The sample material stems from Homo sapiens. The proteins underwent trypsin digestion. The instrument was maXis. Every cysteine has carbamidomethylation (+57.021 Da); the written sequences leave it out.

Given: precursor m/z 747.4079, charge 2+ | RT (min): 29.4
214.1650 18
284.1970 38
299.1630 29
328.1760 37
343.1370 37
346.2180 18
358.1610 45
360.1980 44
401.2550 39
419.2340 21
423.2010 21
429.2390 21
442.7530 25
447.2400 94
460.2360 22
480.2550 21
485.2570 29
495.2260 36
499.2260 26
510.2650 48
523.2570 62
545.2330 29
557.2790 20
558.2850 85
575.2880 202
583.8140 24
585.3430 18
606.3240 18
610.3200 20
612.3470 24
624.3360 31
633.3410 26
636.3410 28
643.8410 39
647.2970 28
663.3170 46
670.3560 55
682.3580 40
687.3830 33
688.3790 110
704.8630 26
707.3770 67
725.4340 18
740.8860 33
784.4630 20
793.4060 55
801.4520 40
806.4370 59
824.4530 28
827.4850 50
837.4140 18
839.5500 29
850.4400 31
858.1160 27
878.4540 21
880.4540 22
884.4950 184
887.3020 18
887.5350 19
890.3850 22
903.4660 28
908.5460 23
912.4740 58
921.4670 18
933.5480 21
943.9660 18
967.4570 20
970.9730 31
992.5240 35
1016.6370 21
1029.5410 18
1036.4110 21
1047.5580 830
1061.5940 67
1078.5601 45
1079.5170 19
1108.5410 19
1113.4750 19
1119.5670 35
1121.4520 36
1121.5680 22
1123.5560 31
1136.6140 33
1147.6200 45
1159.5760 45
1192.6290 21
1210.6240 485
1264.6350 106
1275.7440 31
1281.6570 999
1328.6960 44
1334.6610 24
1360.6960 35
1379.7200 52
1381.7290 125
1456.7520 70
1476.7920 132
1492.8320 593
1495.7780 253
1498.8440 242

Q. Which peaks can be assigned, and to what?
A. {"b3+": 284.1970, "y3+": 360.1980, "y9++": 442.7530, "int(YYT[-18.0106]L)": 523.2570, "y6-H2O+": 557.2790, "y6+": 575.2880, "b5+": 610.3200, "y7-H2O+": 670.3560, "y13-NH3++": 682.3580, "y7+": 688.3790, "y8+": 801.4520, "b7+": 806.4370, "y9+": 884.4950, "y10-H2O+": 1029.5410, "y10+": 1047.5580, "y11+": 1210.6240, "y12-NH3+": 1264.6350, "y12+": 1281.6570}

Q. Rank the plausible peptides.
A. LVAYYT[-18.0106]LIGASGQR - 90%

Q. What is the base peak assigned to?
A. Ion y12+ is the peak at m/z 1281.6570: the last 12 residues (AYYTLIGASGQR), charge 1+.